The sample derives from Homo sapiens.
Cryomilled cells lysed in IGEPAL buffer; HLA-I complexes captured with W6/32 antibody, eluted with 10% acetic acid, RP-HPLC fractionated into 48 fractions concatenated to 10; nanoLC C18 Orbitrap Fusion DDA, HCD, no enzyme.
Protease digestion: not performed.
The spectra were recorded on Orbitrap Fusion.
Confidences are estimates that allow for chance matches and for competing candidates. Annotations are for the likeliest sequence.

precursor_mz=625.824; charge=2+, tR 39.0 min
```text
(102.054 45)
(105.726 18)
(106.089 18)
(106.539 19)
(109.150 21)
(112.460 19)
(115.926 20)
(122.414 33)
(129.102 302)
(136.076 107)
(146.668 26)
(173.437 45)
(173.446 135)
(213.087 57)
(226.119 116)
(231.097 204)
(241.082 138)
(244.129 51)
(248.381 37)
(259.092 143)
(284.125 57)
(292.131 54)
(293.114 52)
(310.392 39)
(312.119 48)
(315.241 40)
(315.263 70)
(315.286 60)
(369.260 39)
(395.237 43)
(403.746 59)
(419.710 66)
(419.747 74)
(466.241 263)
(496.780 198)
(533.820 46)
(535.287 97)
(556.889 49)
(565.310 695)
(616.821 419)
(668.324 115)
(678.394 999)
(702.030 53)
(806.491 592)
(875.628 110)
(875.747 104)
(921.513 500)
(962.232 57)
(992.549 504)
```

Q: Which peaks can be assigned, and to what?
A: 102.054 [a(1)]; 136.076 [Y immonium]; 231.097 [a(2)]; 241.082 [b(2)-H2O]; 244.129 [DK internal]; 259.092 [b(2)]; 292.131 [y(2)-H2O]; 293.114 [y(2)-NH3]; 312.119 [b(3)-H2O]; 369.260 [LVR internal]; 395.237 [y(6)-NH3^2+]; 403.746 [y(6)^2+]; 466.241 [y(3)]; 496.780 [y(8)^2+]; 535.287 [b(9)^2+]; 565.310 [y(4)]; 616.821 [p-H2O^2+]; 668.324 [b(6)-H2O]; 678.394 [y(5)]; 806.491 [y(6)]; 921.513 [y(7)]; 992.549 [y(8)]

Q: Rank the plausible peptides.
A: EEADKLVRQY
Chance of being right: 99%

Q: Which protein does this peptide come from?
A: Heterogeneous nuclear ribonucleoprotein U-like protein 1 (HNRNPUL1, Q9BUJ2), residues 585 to 594.

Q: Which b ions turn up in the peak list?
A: b2 and b9.

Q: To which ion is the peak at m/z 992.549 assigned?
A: Ion: y(8). m/z: 992.549. Corresponds to the last 8 residues (ADKLVRQY), charge 1+.